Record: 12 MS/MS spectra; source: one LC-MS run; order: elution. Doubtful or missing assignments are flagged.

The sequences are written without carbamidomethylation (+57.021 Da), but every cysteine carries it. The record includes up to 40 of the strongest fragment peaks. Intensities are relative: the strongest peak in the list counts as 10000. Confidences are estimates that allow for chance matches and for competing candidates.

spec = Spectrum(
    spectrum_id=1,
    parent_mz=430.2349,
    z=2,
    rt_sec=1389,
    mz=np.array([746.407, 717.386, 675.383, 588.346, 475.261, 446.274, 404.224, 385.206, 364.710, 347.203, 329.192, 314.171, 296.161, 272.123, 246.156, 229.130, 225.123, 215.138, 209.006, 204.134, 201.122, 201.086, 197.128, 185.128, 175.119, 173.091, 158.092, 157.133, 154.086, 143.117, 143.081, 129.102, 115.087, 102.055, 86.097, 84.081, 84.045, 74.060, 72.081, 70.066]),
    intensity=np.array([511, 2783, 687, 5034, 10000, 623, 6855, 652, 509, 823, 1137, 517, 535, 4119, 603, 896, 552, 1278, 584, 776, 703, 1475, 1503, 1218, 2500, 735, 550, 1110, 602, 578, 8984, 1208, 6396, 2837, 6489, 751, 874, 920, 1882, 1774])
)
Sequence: AAELAGTAR
Confidence in the match: 99%
Alternatives: none
Error: -0.8 ppm
Matched intensity: 82%
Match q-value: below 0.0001
Order taken from the database: none
Ion assignments: 175.119 y1 +R, 246.156 y2 +A, 347.203 y3 +T, 404.224 y4 +G, 475.261 y5 +A, 588.346 y6 +L, 717.386 y7 +E, 143.081 b2 +AA, 272.123 b3 +E, 385.206 b4 +L, 158.092 y1-NH3, 229.130 y2-NH3, 329.192 y3-H2O, 115.087 a2, 157.133 internal-LA-CO, 173.091 internal-TA, 185.128 internal-LA, 201.086 internal-AE, 296.161 internal-AEL-H2O, 314.171 internal-AEL, 74.060 imm. T, 84.045 imm. E-H2O, 86.097 imm. L/I, 102.055 imm. E

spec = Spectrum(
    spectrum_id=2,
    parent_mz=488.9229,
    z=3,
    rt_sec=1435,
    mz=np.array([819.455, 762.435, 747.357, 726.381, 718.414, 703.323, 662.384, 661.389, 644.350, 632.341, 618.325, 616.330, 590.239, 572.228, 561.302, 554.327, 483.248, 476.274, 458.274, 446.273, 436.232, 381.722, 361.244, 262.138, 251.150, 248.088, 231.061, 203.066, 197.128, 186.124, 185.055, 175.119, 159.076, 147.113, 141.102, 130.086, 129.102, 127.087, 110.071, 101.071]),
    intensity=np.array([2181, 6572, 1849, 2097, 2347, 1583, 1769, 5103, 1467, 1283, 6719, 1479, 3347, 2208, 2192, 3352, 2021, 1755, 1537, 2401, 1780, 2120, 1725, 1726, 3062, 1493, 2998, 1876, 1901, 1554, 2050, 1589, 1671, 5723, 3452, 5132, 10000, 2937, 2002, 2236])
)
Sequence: DDSSITGKDTLKGK
Confidence in the match: 60%
Alternatives: none
Ion assignments: 147.113 y1 +K, 661.389 y6, 231.061 b2 +DD, 129.102 y1-H2O, 130.086 y1-NH3, 186.124 y2-H2O, 644.350 y6-NH3, 203.066 a2, 483.248 precursor-NH3+++

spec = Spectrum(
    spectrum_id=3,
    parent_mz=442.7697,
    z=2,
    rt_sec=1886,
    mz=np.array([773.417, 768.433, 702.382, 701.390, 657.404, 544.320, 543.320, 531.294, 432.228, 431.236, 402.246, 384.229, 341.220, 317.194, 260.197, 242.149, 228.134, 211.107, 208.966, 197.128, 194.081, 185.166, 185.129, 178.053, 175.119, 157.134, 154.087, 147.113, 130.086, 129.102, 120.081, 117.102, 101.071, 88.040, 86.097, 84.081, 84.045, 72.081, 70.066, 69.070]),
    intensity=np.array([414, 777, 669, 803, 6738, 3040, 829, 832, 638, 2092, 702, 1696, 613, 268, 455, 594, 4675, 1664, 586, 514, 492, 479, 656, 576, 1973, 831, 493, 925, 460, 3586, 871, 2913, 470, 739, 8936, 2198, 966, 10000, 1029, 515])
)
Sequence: VQLINAAR
Confidence in the match: 99%
Alternatives: none
Error: +1.0 ppm
Matched intensity: 63%
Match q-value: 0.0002
Order taken from the database: V1-Q2
Ion assignments: 175.119 y1 +R, 317.194 y3 +AA, 431.236 y4 +N, 544.320 y5 +I, 657.404 y6 +L, 228.134 b2 +VQ, 341.220 b3 +L, 768.433 y7-NH3, 211.107 b2-NH3, 242.149 internal-QL, 72.081 imm. V, 84.045 imm. Q-NH3, 86.097 imm. L/I, 101.071 imm. Q

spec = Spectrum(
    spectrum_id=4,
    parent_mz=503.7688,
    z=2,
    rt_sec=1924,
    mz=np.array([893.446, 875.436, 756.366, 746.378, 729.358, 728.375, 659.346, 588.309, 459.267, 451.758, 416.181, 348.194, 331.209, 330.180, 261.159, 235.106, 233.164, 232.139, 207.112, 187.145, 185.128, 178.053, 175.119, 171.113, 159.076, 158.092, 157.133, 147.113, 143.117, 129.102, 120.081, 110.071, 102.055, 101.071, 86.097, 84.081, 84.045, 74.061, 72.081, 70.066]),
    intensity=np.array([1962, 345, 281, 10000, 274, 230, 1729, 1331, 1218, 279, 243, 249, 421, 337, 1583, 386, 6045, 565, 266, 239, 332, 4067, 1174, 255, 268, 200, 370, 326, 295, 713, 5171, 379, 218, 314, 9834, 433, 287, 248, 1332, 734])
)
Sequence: IFSAEQVGR
Confidence in the match: 99%
Alternatives: none
Error: -1.3 ppm
Matched intensity: 83%
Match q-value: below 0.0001
Order taken from the database: none
Ion assignments: 175.119 y1 +R, 232.139 y2 +G, 331.209 y3 +V, 459.267 y4 +Q, 588.309 y5 +E, 659.346 y6 +A, 330.180 y6++, 746.378 y7 +S, 893.446 y8 +F, 261.159 b2 +IF, 348.194 b3 +S, 158.092 y1-NH3, 729.358 y7-NH3, 875.436 y8-H2O, 233.164 a2, 159.076 internal-SA, 207.112 internal-FS-CO, 235.106 internal-FS, 72.081 imm. V, 84.045 imm. E-H2O, 86.097 imm. L/I, 101.071 imm. Q, 102.055 imm. E, 120.081 imm. F

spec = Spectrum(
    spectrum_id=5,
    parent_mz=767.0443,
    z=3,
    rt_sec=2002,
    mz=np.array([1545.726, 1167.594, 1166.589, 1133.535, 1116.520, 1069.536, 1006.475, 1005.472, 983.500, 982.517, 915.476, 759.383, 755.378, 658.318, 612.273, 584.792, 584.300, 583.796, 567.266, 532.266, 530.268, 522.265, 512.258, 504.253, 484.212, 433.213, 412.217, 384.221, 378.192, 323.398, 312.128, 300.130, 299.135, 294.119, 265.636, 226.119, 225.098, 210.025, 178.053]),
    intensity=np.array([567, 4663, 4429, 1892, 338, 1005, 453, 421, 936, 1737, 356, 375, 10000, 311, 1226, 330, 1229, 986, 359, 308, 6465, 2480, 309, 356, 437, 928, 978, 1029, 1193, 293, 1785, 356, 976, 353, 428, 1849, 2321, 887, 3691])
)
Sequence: SHSPLPSAGGNQPSGGLPQPGGGSR
Confidence in the match: 90%
Alternatives: none
Error: +0.4 ppm
Matched intensity: 83%
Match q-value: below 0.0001
Order taken from the database: S1-H2, P4-L5, P6-N11, G15-L17, G21-R25
Ion assignments: 433.213 y5, 530.268 y6 +P, 265.636 y6++, 658.318 y7 +Q, 755.378 y8 +P, 378.192 y8++, 982.517 y11 +GGL, 1069.536 y12 +S, 1166.589 y13 +P, 583.796 y13++, 225.098 b2 +SH, 312.128 b3 +S, 522.265 b5 +PL, 1005.472 b11, 1133.535 b12 +Q, 567.266 b12++, 512.258 y6-H2O, 294.119 b3-H2O, 504.253 b5-H2O, 759.383 b8-H2O, 226.119 internal-QP, 299.135 internal-PSGG, 300.130 internal-GNQ, 412.217 internal-PSGGL, 484.212 internal-PSAGGN, 584.300 y13++ 13C, 1006.475 b11 13C, 1167.594 y13 13C

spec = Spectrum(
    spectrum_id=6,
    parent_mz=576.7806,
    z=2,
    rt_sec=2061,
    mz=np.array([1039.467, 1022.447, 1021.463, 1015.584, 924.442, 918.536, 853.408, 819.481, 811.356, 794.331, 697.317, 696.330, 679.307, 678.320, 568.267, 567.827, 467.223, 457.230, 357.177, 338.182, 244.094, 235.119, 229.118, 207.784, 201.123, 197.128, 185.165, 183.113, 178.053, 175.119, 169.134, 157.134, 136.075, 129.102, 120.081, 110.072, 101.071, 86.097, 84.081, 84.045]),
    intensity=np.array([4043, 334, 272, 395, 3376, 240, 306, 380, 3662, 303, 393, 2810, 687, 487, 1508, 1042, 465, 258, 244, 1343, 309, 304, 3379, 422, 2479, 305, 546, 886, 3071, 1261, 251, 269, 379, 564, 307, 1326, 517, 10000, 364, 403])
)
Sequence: IDLDQTEYR
Confidence in the match: 99%
Alternatives: none
Error: +0.7 ppm
Matched intensity: 77%
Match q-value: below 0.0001
Order taken from the database: none
Ion assignments: 175.119 y1 +R, 338.182 y2 +Y, 467.223 y3 +E, 568.267 y4 +T, 696.330 y5 +Q, 811.356 y6 +D, 924.442 y7 +L, 1039.467 y8 +D, 229.118 b2 +ID, 457.230 b4 +LD, 678.320 y5-H2O, 679.307 y5-NH3, 794.331 y6-NH3, 1021.463 y8-H2O, 1022.447 y8-NH3, 201.123 a2, 244.094 internal-DQ, 357.177 internal-LDQ, 84.045 imm. E-H2O, 86.097 imm. L/I, 101.071 imm. Q, 136.075 imm. Y

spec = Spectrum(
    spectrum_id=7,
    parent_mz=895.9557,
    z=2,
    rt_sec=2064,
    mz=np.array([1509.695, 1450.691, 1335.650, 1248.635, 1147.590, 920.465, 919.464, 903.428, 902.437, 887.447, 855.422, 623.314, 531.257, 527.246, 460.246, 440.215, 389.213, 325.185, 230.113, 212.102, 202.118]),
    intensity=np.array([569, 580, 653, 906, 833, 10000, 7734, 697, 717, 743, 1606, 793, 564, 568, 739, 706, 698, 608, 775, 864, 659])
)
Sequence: QTLNSTNIPAQYANQK
Confidence in the match: 90%
Alternatives: none
Error: +0.5 ppm
Matched intensity: 56%
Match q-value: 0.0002
Order taken from the database: Q1-T2, L3-I8, P9-Q11, N14-K16
Ion assignments: 389.213 y3 +NQK, 460.246 y4 +A, 623.314 y5 +Y, 919.464 y8 +PAQ, 230.113 b2 +QT, 902.437 y8-NH3, 212.102 b2-H2O, 325.185 b3-H2O, 440.215 b4-NH3, 527.246 b5-NH3, 855.422 b8-NH3, 202.118 a2, 887.447 precursor-NH3++, 531.257 internal-PAQYA

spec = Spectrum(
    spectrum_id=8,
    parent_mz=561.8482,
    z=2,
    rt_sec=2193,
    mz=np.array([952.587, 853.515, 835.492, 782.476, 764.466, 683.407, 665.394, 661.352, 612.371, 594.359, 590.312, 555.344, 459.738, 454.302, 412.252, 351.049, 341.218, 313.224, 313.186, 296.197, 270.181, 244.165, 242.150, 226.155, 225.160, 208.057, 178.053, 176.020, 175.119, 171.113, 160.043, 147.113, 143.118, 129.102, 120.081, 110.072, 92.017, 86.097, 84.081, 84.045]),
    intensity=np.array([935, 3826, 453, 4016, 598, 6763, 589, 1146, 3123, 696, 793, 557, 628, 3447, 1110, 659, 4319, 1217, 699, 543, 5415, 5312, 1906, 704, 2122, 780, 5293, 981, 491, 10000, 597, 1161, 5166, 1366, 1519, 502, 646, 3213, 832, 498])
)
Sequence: VAVAVAGTPLPK
Confidence in the match: 99%
Alternatives: none
Error: +0.9 ppm
Matched intensity: 77%
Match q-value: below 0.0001
Order taken from the database: V1-A2, P9-L10
Ion assignments: 147.113 y1 +K, 244.165 y2 +P, 454.302 y4 +PL, 555.344 y5 +T, 612.371 y6 +G, 683.407 y7 +A, 782.476 y8 +V, 853.515 y9 +A, 952.587 y10 +V, 171.113 b2 +VA, 270.181 b3 +V, 341.218 b4 +A, 129.102 y1-H2O, 226.155 y2-H2O, 594.359 y6-H2O, 665.394 y7-H2O, 764.466 y8-H2O, 143.118 a2, 313.224 a4, 242.150 internal-AVA, 84.081 imm. K-NH3, 86.097 imm. L/I

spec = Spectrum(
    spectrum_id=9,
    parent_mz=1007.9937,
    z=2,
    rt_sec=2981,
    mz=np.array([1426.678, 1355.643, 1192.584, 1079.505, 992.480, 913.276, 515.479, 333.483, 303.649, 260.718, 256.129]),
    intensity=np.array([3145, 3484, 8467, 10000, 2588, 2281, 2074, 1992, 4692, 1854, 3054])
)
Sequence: VSSLSDAYLSTTDINSWR
Confidence in the match: 90%
Alternatives: none
Error: +4.2 ppm
Matched intensity: 70%
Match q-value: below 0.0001
Order taken from the database: V1-D6, T11-R18
Ion assignments: 992.480 y8, 1079.505 y9 +S, 1192.584 y10 +L, 1355.643 y11 +Y, 1426.678 y12 +A, 256.129 b3-H2O

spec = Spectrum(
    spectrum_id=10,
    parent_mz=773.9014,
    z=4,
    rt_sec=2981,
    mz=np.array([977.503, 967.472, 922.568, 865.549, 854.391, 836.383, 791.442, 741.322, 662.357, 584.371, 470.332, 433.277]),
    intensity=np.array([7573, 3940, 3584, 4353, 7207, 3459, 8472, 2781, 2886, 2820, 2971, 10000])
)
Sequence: GSSAHEATIIGDTVGDPFKDTAGPAINPLIK
Confidence in the match: 90%
Alternatives: none
Error: -2.0 ppm
Matched intensity: 83%
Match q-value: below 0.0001
Order taken from the database: G1-T8, G11-D16, P17-A22, P24-I26, P28-K31
Ion assignments: 470.332 y4, 584.371 y5 +N, 865.549 y8 +PAI, 433.277 y8++, 922.568 y9 +G, 791.442 y15++, 741.322 b8, 854.391 b9 +I, 967.472 b10 +I, 836.383 b9-H2O

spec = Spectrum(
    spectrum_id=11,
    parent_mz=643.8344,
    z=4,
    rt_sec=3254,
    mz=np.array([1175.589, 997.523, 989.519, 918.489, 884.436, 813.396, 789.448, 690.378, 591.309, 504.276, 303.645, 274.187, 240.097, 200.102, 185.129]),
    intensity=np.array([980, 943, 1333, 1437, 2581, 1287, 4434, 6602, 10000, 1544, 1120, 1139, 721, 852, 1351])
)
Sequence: AIEQLEEALTTAQGQAEVVSTEVR
Confidence in the match: 90%
Alternatives: none
Error: +2.2 ppm
Matched intensity: 92%
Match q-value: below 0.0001
Order taken from the database: A1-I2, E3-E7, T10-Q15, T21-E22, V23-R24
Ion assignments: 274.187 y2 +VR, 504.276 y4 +TE, 591.309 y5 +S, 690.378 y6 +V, 789.448 y7 +V, 918.489 y8 +E, 989.519 y9 +A, 185.129 b2 +AI, 813.396 b7, 884.436 b8 +A, 997.523 b9 +L, 200.102 internal-AQ

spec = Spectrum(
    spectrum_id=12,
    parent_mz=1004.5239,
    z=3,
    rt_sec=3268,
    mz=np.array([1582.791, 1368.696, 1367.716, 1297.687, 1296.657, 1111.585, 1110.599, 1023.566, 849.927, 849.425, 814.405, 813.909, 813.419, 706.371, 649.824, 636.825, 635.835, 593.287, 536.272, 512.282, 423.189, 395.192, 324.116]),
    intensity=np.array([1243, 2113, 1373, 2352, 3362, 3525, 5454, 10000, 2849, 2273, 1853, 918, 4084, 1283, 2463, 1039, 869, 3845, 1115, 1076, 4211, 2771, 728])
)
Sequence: QPDVLAANAEHGIISQAWSPIGGITFYR
Confidence in the match: 60%
Alternatives: none
Ion assignments: 813.419 y7, 1023.566 y9 +PI, 512.282 y9++, 1110.599 y10 +S, 1296.657 y11 +W, 1367.716 y12 +A, 1582.791 y14 +SQ, 324.116 b3-NH3, 423.189 b4-NH3, 536.272 b5-NH3, 593.287 b12-H2O++, 649.824 b13-H2O++, 706.371 b14-H2O++, 813.909 b16-H2O++, 814.405 b16-NH3++, 849.425 b17-H2O++, 849.927 b17-NH3++

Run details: Organism of origin: Amycolatopsis mediterranei S699. Proteome profiling compares wild type Amycolatopsis mediterranei S699 with the mutant DCO#34, which produces 24-desmethylrifamycin B, at 42 h and 96 h of growth to study how rifamycin and its analog are made. A strain that does not produce the analog serves as negative control. Sample details: material: cells. Digestion enzyme: trypsin. What were the spectra measured on? Q Exactive.